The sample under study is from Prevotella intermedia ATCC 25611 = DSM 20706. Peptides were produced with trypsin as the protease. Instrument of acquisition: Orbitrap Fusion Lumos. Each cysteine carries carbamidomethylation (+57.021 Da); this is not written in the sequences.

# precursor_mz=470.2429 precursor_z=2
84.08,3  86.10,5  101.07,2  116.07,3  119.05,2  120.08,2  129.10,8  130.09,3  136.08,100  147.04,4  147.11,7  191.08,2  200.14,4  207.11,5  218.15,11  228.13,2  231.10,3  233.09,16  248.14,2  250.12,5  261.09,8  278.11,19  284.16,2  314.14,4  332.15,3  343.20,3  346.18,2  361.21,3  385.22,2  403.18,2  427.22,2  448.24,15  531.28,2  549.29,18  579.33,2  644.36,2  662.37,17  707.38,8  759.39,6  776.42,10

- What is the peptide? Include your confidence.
  YNLTSE(+14.02)AK
Posterior probability: 0.90

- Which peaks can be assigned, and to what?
  * 136.08 = immonium Y
* 278.11 = b2
* 549.29 = y5
* 662.37 = y6
* 448.24 = y4
* 218.15 = y2
* 776.42 = y7
* 261.09 = b2-NH3
* 129.10 = y1-H2O
* 147.11 = y1
* 759.39 = y7-NH3
* 86.10 = immonium L/I
* 250.12 = a2
* 314.14 = internal TSE(+14.02)-H2O
* 200.14 = y2-H2O
* 361.21 = y3
* 343.20 = y3-H2O
* 84.08 = immonium K-NH3
* 130.09 = y1-NH3
* 231.10 = internal SE(+14.02)
* 332.15 = internal TSE(+14.02)
* 403.18 = internal TSE(+14.02)A
* 228.13 = internal NL
* 531.28 = y5-H2O
* 644.36 = y6-H2O

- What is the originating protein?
  OmpA family protein (CTM50_12445, A0A2D3NE96), residues 288 to 295 (shared; other genes: 10).

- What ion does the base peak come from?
  The peak at m/z 136.08 comes from immonium Y, that is, the immonium ion of tyrosine.

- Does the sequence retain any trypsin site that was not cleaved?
  No site was missed.

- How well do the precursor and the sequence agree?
  Error +0.4 ppm vs. calculated m/z 470.2427.